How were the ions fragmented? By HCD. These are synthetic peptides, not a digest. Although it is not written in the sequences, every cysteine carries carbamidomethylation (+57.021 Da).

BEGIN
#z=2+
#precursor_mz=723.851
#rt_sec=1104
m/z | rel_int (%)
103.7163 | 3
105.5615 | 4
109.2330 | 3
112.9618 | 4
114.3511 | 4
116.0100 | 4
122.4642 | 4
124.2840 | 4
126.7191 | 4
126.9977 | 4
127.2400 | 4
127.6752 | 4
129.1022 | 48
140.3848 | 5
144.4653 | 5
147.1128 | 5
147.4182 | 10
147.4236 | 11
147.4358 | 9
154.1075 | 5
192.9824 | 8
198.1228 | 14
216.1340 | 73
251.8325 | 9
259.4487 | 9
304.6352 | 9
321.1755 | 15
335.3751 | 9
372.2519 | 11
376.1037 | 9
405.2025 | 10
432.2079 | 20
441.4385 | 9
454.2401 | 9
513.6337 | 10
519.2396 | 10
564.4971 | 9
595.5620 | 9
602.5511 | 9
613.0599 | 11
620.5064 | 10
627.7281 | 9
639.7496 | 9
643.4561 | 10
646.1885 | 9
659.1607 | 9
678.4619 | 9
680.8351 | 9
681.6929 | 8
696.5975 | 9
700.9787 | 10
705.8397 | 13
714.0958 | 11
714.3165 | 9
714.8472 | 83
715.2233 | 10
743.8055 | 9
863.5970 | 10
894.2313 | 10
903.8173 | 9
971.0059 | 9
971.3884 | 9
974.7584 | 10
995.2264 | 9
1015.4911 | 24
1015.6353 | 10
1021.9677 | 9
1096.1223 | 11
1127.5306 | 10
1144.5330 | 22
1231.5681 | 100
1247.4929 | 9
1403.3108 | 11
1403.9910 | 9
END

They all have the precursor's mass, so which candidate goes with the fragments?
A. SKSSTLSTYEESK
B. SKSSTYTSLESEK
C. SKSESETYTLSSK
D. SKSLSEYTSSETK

Option C, SKSESETYTLSSK. Match counts for b and y ions: 4 for A, 4 for B, 8 for C and 4 for D.

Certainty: 0.99
Peak labels: 147.1128: y1 +K; 321.1755: y3 +SS; 1015.4911: y9; 1144.5330: y10 +E; 1231.5681: y11 +S; 216.1340: b2 +SK; 432.2079: b4 +SE; 519.2396: b5 +S; 129.1022: y1-H2O; 198.1228: b2-H2O; 714.8472: precursor-H2O++